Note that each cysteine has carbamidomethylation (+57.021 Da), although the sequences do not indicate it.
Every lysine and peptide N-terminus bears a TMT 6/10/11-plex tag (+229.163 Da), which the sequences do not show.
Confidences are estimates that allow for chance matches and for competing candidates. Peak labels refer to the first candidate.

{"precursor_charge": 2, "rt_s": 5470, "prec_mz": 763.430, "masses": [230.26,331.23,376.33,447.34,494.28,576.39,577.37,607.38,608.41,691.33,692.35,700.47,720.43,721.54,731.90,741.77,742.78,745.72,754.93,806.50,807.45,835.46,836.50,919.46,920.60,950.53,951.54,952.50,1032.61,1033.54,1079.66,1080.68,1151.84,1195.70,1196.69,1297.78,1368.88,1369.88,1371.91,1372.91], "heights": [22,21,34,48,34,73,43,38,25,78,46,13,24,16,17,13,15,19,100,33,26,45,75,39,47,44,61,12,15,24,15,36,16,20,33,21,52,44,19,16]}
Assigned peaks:
* 376.33 = y1
* 447.34 = y2
* 576.39 = y3
* 691.33 = y4
* 806.50 = y5
* 919.46 = y6
* 1032.61 = y7
* 1195.70 = y8
* 331.23 = b1
* 494.28 = b2
* 607.38 = b3
* 720.43 = b4
* 835.46 = b5
* 950.53 = b6
* 1079.66 = b7
* 692.35 = y4 isotope
Best hit: TYILDDEAK - 0.99
PTMs: only the fixed ones; Chemical formula: C63[13C]8H114N12[15N]2O22; Share of listed intensity explained: 44%; Cleavages seen: 8 of 8; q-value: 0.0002; Source protein: DUF304 domain-containing protein (PAPYR_8251, A0ABQ8UFP2); Organism: Paratrimastix pyriformis; Precursor neutral mass: 1524.845 Da

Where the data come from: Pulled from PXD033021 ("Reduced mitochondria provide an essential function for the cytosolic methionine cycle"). Sample: Paratrimastix pyriformis. Recorded for this sample: material: cells; tmt channels: differential centrifugation subcellular fractions (LOPIT). Digestion: trypsin. Acquired on Orbitrap Fusion with CID. The fragment scans are low resolution (about ±0.5 m/z).